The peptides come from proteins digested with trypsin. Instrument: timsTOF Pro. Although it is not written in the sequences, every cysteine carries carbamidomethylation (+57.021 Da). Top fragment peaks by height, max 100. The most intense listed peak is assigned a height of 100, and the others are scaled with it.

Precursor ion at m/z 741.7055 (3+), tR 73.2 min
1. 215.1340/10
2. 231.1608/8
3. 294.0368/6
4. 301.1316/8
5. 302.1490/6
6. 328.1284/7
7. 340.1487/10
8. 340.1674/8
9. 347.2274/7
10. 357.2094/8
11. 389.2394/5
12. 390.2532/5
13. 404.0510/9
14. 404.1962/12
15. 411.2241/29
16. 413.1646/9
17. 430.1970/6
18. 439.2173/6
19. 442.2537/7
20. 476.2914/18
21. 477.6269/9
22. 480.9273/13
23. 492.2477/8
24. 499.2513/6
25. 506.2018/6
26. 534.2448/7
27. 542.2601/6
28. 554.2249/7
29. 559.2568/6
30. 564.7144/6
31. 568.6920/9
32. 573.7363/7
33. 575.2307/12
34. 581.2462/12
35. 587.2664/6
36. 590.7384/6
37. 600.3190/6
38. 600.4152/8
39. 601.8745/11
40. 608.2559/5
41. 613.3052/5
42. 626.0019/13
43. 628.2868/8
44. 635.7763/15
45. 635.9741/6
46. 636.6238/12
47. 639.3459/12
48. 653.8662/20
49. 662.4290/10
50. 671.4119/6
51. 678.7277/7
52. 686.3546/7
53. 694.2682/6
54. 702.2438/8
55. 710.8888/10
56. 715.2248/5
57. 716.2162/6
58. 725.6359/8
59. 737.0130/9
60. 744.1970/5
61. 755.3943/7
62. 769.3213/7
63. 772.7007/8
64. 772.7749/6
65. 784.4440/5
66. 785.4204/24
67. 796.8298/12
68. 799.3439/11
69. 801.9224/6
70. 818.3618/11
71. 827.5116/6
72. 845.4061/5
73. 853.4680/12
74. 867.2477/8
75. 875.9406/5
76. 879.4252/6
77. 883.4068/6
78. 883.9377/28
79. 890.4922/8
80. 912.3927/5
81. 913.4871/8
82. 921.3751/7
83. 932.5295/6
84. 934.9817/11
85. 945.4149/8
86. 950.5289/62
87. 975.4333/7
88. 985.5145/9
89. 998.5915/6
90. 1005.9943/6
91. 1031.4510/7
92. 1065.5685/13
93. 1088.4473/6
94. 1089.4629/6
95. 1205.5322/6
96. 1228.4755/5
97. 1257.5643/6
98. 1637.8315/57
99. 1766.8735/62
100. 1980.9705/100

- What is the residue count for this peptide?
  19 residues in total.

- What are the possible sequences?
  EIDVESEDLKDPLTYSITR [99%]

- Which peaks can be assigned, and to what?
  {"340.1487": "b3-18", "357.2094": "int(DLK)", "439.2173": "b4-18", "476.2914": "y4", "628.2868": "b11-18(2+)", "639.3459": "y5", "653.8662": "y11(2+)", "853.4680": "y7", "883.9377": "y15(2+)", "932.5295": "y8-18", "950.5289": "y8", "1065.5685": "y9", "1637.8315": "y14", "1766.8735": "y15", "1980.9705": "y17"}

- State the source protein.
  Kininogen (LOC106584303, A0A1S3PBB7, Salmo salar), residues 153 to 171 (other genes whose proteins hold it: 1).

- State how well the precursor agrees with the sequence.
  By calculation the m/z is 741.7058, which means an error of -0.3 ppm.